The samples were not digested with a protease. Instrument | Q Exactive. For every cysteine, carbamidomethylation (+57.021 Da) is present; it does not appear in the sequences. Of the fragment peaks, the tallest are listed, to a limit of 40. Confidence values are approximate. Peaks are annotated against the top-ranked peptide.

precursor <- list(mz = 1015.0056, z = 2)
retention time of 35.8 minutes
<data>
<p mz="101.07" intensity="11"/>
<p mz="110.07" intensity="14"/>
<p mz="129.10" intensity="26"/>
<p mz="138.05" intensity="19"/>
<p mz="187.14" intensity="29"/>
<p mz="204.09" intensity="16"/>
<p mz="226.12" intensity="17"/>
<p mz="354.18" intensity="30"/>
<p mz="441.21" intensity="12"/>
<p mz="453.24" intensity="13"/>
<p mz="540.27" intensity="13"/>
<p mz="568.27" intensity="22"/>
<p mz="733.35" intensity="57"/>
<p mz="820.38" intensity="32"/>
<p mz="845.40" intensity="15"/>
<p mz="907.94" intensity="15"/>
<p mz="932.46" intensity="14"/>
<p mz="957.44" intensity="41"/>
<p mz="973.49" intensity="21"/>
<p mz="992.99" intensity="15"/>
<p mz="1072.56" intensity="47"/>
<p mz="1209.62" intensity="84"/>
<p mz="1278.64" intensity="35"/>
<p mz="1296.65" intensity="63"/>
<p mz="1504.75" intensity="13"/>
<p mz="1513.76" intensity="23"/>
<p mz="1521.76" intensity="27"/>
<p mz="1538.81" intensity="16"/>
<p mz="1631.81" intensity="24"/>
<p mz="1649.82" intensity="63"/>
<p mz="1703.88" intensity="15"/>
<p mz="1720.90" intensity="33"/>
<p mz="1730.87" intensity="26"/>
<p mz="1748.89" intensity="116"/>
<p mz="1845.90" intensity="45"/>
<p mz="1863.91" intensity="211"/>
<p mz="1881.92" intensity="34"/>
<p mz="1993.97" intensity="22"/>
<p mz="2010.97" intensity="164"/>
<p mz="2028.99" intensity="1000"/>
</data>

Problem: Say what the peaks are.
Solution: [(733.35, "y6+"), (820.38, "y7+"), (957.44, "y8+"), (907.94, "y15++"), (845.40, "b7+"), (973.49, "b8+"), (1072.56, "b9+"), (1209.62, "b10+"), (1296.65, "b11+"), (1521.76, "b13+"), (1649.82, "b14+"), (1748.89, "b15+"), (1863.91, "b16+"), (932.46, "b16++"), (1278.64, "b11-H2O+"), (1504.75, "b13-NH3+"), (1631.81, "b14-H2O+"), (1730.87, "b15-H2O+"), (1845.90, "b16-H2O+"), (187.14, "a2+"), (1720.90, "a15+"), (2028.99, "prec+"), (354.18, "int PQQ"), (441.21, "int SPQQ"), (453.24, "int PQQV"), (568.27, "int PQQVD"), (101.07, "imm Q"), (110.07, "imm H")]

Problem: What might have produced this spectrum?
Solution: TISEEERKVHSPQQVDF
Chance of being right: 99%
Not ruled out: none

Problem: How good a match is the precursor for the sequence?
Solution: With a calculated m/z of 1015.0029, the error comes to +2.7 ppm.

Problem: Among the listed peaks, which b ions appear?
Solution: b7, b8, b9, b10, b11, b13, b14, b15 and b16.